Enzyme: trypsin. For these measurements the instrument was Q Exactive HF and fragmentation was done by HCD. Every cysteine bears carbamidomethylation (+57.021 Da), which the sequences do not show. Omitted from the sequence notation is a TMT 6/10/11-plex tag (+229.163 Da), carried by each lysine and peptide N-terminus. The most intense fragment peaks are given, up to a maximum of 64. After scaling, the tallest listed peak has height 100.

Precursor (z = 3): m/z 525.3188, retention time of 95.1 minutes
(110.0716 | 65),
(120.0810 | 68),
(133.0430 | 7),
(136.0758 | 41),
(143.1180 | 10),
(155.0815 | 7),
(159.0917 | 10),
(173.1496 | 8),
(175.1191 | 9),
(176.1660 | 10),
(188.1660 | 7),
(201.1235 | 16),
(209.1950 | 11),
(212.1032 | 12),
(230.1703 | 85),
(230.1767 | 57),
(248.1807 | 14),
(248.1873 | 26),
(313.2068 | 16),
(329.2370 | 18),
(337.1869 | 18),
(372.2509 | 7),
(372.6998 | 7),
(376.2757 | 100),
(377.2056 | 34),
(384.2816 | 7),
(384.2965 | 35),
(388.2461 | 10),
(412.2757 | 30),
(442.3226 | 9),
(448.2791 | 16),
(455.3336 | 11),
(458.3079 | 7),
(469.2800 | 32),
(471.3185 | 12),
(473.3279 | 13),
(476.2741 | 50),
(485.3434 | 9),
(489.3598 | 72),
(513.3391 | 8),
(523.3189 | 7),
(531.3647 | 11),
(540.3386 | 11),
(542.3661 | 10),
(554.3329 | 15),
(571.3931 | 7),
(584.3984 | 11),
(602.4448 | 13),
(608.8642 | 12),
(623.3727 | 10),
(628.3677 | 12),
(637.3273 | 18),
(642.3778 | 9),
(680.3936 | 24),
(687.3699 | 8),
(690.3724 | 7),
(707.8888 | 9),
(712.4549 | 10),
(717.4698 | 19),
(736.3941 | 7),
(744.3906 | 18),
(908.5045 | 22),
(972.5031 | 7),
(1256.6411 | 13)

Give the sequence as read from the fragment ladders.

The precursor appears at m/z 525.3188 with charge 3+; its neutral mass is 1572.935 Da.

y series (read from the C-terminus; start 19.018, water plus a proton):
y1 376.2757: +357.2579 = K(+229.16)
y2 489.3598: +113.0841 = L/I
y3 602.4448: +113.0850 = L/I
y4 717.4698: +115.0250 = D
From the last y ion up to MH+: 856.47 = an unassigned stretch

b ions: N-terminus first, starting mass one proton (1.007):
b1 377.2056: +376.1983 = M(+15.99) with the terminal +229.16
b2 476.2741: +99.0685 = V
b4 687.3699: +211.0958 = possibly N + P
b5 744.3906: +57.0207 = G
b7 972.5031: +228.1125 = possibly D + L/I, or E + V, or M + P
Spacing between the final b ion and MH+ minus water: 583.43 = an unassigned stretch

b 744.3906 plus y 717.4698 differs from the neutral mass plus two protons by 113.09 = L/I

That gives M(ox)V[211.0958 Da]GLDLLK; these steps do not settle the rest. Mass does not tell L from I, so L stands for either.

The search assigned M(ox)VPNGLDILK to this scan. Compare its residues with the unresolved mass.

211.0958 = PN (calculated 211.096)
The whole peptide comes to 1572.931 Da, against 1572.935 measured.

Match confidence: firm
Assigned peaks: 376.2757 [y1]; 489.3598 [y2]; 602.4448 [y3]; 717.4698 [y4]; 377.2056 [b1]; 476.2741 [b2]; 687.3699 [b4]; 744.3906 [b5]; 972.5031 [b7]; 412.2757 [b2-CH4SO]; 623.3727 [b4-CH4SO]; 680.3936 [b5-CH4SO]; 908.5045 [b7-CH4SO]; 448.2791 [a2]; 230.1703 [whole tag]